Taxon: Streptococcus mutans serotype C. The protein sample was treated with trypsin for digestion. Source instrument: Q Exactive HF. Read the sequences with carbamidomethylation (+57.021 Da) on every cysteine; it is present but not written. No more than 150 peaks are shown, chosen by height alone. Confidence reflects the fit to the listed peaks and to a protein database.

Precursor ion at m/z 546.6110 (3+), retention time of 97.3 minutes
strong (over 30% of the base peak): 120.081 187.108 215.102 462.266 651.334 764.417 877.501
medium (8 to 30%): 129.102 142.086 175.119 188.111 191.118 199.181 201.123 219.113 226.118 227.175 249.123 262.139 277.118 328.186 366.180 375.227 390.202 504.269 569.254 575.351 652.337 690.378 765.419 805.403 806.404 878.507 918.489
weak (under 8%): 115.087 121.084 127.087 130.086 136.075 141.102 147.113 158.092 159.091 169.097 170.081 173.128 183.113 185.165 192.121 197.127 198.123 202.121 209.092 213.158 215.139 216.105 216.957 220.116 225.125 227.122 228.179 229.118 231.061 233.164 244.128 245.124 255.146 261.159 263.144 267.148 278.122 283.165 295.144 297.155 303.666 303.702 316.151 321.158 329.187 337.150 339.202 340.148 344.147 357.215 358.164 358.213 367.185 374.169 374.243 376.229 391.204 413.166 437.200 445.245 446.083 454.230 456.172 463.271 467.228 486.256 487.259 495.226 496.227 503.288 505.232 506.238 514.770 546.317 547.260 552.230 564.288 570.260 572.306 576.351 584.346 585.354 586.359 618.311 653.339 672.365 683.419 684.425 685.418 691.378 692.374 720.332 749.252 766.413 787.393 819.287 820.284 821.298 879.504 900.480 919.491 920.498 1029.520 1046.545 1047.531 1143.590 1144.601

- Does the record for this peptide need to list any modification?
  Negative.

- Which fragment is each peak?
  175.119: y1+
462.266: y4+
575.351: y5+
690.378: y6+
805.403: y7+
918.489: y8+
1046.545: y9+
1143.590: y10+
572.306: y10++
219.113: b2+
366.180: b3+
495.226: b4+
720.332: b6+
158.092: y1-NH3+
245.124: y2-NH3+
358.213: y3-NH3+
445.245: y4-NH3+
672.365: y6-H2O+
787.393: y7-H2O+
900.480: y8-H2O+
1029.520: y9-NH3+
514.770: y9-H2O++
191.118: a2+
467.228: a4+
316.151: internal DLS
339.202: internal PQL
344.147: internal LDD
374.169: internal FEP
454.230: internal PQLD
569.254: internal PQLDD
120.081: immonium F
121.084: immonium F isotope
192.121: a2+ isotope
220.116: b2+ isotope
367.185: b3+ isotope
463.271: y4+ isotope
496.227: b4+ isotope
570.260: internal PQLDD isotope
576.351: y5+ isotope
691.378: y6+ isotope
806.404: y7+ isotope
919.491: y8+ isotope
920.498: y8+ 2nd isotope
1144.601: y10+ isotope

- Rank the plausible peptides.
  AFFEPQLDDLSISR
ID confidence: 99%
Probable second peptide in the scan: DVLLFELDK/2 at m/z 546.30, with y1+ 147.113, b2+ 215.102, y2+ 262.139, b3+ 328.186, y4+ 504.269, y5+ 651.334, y6+ 764.417, y7+ 877.501